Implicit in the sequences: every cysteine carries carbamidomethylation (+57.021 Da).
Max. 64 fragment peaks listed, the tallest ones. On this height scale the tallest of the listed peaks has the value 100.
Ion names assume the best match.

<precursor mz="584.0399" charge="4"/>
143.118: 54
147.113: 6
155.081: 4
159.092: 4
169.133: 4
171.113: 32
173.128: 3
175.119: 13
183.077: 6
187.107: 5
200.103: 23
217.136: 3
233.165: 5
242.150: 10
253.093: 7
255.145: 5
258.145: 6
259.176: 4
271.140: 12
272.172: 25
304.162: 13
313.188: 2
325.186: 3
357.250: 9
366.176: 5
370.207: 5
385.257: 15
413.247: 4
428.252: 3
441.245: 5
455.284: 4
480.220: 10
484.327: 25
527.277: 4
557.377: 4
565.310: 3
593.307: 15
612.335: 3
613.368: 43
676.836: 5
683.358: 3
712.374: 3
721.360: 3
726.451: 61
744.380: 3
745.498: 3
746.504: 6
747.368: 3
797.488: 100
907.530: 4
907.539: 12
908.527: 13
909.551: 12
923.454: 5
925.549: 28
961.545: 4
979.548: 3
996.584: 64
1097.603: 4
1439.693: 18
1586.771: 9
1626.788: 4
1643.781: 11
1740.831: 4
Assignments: 1439.693 (y13); 593.307 (b5); 175.119 (y1); 304.162 (y2); 1643.781 (y15); 480.220 (b4); 1586.771 (y14); 253.093 (b2); 676.836 (y12^2); 366.176 (b3); 527.277 (y9^2); 1626.788 (y15-17); 1740.831 (y16); 747.368 (b7); 565.310 (a5)
Possible peptides:
1) DHINLPGFSGQNPLRGPNDER [near certain, 99%]
Formula: C99H153N33O33 | Monoisotopic mass: 2332.1309 Da | Precursor error: -0.2 ppm | Explained intensity: 16% | Bond coverage: 11 of 20 | Order not fixed by the main ion series: D1-H2, G10-N12, P13-D19
Probably mixed in: AVAQALEVIPR/2 at m/z 583.85, with 171.113 (b2); 242.150 (b3); 272.172 (y2); 370.207 (b4); 385.257 (y3); 441.245 (b5); 484.327 (y4); 613.368 (y5); 726.451 (y6); 797.488 (y7); 925.549 (y8); 996.584 (y9)

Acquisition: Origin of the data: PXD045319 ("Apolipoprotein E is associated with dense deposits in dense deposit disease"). Taxon: Homo sapiens. The sample: material: laser-microdissected glomeruli (FFPE kidney biopsy); clinical group: dense deposit disease. The proteins were cleaved with trypsin.